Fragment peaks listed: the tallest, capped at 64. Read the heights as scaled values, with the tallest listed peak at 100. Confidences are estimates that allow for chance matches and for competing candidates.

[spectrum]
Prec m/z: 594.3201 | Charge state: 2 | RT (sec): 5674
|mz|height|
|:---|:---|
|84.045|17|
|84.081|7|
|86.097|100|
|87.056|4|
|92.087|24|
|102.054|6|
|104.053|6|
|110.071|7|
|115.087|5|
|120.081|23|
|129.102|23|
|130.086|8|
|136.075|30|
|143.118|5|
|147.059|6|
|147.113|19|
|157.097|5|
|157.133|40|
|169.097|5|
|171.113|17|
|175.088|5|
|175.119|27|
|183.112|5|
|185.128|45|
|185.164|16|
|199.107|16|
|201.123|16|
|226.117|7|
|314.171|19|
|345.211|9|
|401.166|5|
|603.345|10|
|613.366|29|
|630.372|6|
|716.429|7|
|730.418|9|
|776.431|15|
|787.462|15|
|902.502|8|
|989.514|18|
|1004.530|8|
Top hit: TPSDAIELVSR
Posterior probability: 0.99
PTMs: none; Elemental formula: C50H86N14O19; Monoisotopic mass: 1186.6194 Da; Precursor mass error: +5.3 ppm; Bonds covered: 5 of 10; Precursor neutral mass: 1186.626 Da; Order not fixed by the main ion series: T1-P2, S3-D4, E7-S10
Peak annotations:
86.097  Imm-L/I
175.119  y1
314.171  int. AIE
989.514  y9
171.113  a2
84.045  Imm-E-H2O
199.107  b2
787.462  y7
603.345  y5
716.429  y6
102.054  Imm-E
401.166  b4

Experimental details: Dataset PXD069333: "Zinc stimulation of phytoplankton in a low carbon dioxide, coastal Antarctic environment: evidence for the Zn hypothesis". Experimental condition: organism: marine phytoplankton community (marine metagenome); material: seawater particulate biomass on GFF filter; setting: coastal Antarctic surface ocean, shipboard incubation; treatment: iron. The proteins underwent trypsin digestion. Instrument used: Orbitrap Fusion.